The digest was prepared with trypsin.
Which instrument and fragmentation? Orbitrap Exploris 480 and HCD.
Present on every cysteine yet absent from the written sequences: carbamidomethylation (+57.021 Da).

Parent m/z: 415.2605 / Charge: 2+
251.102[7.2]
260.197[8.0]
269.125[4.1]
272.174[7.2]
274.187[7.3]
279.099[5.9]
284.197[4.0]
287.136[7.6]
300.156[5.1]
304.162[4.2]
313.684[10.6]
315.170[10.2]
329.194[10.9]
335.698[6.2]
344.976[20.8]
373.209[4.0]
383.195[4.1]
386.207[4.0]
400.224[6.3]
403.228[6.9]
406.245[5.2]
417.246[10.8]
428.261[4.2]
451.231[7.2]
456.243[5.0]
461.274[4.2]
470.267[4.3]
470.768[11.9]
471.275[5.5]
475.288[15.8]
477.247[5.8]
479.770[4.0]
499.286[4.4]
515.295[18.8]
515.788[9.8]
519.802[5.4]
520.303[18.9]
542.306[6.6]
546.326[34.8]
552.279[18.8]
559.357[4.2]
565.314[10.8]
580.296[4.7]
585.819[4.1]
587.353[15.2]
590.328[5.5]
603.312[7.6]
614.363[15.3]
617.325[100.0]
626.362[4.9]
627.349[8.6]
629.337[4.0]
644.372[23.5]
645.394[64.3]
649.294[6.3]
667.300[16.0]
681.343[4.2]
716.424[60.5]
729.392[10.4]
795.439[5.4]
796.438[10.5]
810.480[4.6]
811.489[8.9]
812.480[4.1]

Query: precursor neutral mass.
Computed: 828.506 Da. Method: (m/z − 1.00728) × 2.

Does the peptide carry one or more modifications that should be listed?
No.

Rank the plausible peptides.
IAVASQLK
Confidence: 0.98

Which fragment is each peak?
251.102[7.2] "unassigned"
260.197[8.0] "y(2)"
269.125[4.1] "ASQ-H2O internal"
272.174[7.2] "unassigned"
274.187[7.3] "unassigned"
279.099[5.9] "unassigned"
284.197[4.0] "b(3)"
287.136[7.6] "ASQ internal"
300.156[5.1] "unassigned"
304.162[4.2] "unassigned"
313.684[10.6] "unassigned"
315.170[10.2] "unassigned"
329.194[10.9] "unassigned"
335.698[6.2] "unassigned"
344.976[20.8] "unassigned"
373.209[4.0] "unassigned"
383.195[4.1] "unassigned"
386.207[4.0] "VASQ internal"
400.224[6.3] "unassigned"
403.228[6.9] "unassigned"
406.245[5.2] "unassigned"
417.246[10.8] "unassigned"
428.261[4.2] "unassigned"
451.231[7.2] "unassigned"
456.243[5.0] "unassigned"
461.274[4.2] "unassigned"
470.267[4.3] "unassigned"
470.768[11.9] "unassigned"
471.275[5.5] "unassigned"
475.288[15.8] "y(4)"
477.247[5.8] "unassigned"
479.770[4.0] "unassigned"
499.286[4.4] "unassigned"
515.295[18.8] "unassigned"
515.788[9.8] "unassigned"
519.802[5.4] "unassigned"
520.303[18.9] "unassigned"
542.306[6.6] "unassigned"
546.326[34.8] "y(5)"
552.279[18.8] "unassigned"
559.357[4.2] "unassigned"
565.314[10.8] "unassigned"
580.296[4.7] "unassigned"
585.819[4.1] "unassigned"
587.353[15.2] "unassigned"
590.328[5.5] "unassigned"
603.312[7.6] "unassigned"
614.363[15.3] "unassigned"
617.325[100.0] "unassigned"
626.362[4.9] "unassigned"
627.349[8.6] "unassigned"
629.337[4.0] "unassigned"
644.372[23.5] "unassigned"
645.394[64.3] "y(6)"
649.294[6.3] "unassigned"
667.300[16.0] "unassigned"
681.343[4.2] "unassigned"
716.424[60.5] "y(7)"
729.392[10.4] "unassigned"
795.439[5.4] "unassigned"
796.438[10.5] "unassigned"
810.480[4.6] "unassigned"
811.489[8.9] "unassigned"
812.480[4.1] "unassigned"
Likely interfering peptide: VDVSVPGR, charge 2, m/z 414.73; its peaks: y(3) 329.194, y(4) 428.261, y(5) 515.295, y(6) 614.363, y(7) 729.392